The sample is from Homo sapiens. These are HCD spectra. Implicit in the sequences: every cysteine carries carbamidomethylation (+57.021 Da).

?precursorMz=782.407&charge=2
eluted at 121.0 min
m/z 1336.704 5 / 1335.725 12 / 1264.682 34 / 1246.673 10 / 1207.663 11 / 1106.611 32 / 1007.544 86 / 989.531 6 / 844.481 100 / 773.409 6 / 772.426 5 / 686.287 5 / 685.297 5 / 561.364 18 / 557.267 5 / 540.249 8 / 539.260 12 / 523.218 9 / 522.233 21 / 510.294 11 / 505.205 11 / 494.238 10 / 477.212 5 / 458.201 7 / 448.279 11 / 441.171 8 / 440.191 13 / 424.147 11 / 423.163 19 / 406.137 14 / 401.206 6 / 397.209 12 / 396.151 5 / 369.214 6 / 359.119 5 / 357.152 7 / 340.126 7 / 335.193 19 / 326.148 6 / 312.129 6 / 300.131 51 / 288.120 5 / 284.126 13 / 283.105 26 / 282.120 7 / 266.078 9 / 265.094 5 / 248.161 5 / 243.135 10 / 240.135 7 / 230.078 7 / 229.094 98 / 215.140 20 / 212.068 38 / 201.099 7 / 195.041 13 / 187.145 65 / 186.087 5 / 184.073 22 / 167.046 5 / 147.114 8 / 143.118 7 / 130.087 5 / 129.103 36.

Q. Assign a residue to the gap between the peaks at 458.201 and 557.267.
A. Subtraction gives 99.066, which matches the residue mass of valine (V) (99.068).

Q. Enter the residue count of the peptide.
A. A total of 15 residues.

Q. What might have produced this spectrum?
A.
- NNAGTVYPADLLSTK 0.99

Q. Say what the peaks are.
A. y8 at 844.481 | b2 at 229.094 | y9 at 1007.544 | b3 at 300.131 | b2-17 at 212.068 | y1-18 at 129.103 | y12 at 1264.682 | y10 at 1106.611 | b3-17 at 283.105 | y3 at 335.193 | y5 at 561.364 | internal PAD at 284.126 | b5-18 at 440.191 | y13 at 1335.725 | b6-18 at 539.260 | internal PADL at 397.209 | y4 at 448.279 | internal PADLL at 510.294 | y11 at 1207.663 | y12-18 at 1246.673 | b6-17 at 540.249 | y1 at 147.114 | b5-17 at 441.171 | a2 at 201.099 | b4-17 at 340.126 | b4 at 357.152 | b3-18 at 282.120 | b5 at 458.201 | precursor-18^2 at 773.409 | y9-18 at 989.531 | y1-17 at 130.087 | internal NA at 186.087 | b6 at 557.267 | y2 at 248.161

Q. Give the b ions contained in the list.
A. b2, b3, b4, b5 and b6.

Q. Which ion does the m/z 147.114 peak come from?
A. The signal at m/z 147.114 is annotated y1: the last residue (K), charge 1+.